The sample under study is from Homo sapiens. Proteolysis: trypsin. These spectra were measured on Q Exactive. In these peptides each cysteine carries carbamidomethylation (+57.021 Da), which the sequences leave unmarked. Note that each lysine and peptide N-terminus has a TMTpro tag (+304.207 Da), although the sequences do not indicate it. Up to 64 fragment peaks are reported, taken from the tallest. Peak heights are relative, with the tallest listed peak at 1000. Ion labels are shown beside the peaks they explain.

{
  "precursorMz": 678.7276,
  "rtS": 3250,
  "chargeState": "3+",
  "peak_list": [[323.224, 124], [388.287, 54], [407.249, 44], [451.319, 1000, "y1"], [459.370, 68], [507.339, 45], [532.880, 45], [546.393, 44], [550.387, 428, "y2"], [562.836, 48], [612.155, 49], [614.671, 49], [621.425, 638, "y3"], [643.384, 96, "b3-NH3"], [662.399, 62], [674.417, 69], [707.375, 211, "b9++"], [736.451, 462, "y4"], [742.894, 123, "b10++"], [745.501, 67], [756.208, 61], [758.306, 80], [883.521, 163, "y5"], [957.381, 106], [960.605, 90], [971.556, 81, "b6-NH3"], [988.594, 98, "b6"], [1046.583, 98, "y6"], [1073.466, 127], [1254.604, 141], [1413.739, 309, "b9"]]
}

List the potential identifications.
1. RAQLSQYFDAVK (0.99)